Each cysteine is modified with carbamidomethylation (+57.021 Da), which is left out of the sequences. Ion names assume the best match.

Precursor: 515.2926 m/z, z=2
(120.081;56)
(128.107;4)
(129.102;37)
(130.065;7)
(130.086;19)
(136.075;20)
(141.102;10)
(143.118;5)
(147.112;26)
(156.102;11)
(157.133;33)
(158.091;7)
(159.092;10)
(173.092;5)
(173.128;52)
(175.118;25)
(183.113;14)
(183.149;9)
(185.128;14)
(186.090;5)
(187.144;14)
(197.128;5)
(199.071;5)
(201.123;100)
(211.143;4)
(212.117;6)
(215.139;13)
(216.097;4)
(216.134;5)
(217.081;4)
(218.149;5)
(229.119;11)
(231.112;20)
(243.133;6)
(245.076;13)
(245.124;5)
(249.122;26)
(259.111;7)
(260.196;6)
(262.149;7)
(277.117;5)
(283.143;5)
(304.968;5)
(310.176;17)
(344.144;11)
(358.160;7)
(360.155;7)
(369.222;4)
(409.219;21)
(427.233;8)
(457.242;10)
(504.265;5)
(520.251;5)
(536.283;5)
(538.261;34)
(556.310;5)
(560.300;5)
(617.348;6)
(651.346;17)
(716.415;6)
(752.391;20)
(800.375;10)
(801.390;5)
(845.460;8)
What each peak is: 147.112 = y1, 260.196 = y2, 504.265 = y4, 617.348 = y5, 716.415 = y6, 845.460 = y7, 185.128 = b2, 129.102 = y1-H2O, 130.086 = y1-NH3, 157.133 = a2
Interpretation: ALEVLDEIK
Probability: 99%
Lower-ranked matches: -
Precursor mass error: -4.6 ppm
Intensity explained: 18%
Backbone bonds with an ion: 6 of 8
Precursor neutral mass: 1028.571 Da
Further peaks fit a co-eluting peptide: EFTLEFSR, charge 2, m/z 514.76; its peaks: 175.118 = y1, 262.149 = y2, 277.117 = b2, 409.219 = y3, 538.261 = y4, 651.346 = y5, 752.391 = y6

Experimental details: The sample is from Mus musculus. Experimental condition: material: male germ cells; time: round spermatids; fraction: fraction 1. Protein digestion was performed with trypsin. Fragment spectra were generated by HCD and measured on Q Exactive HF.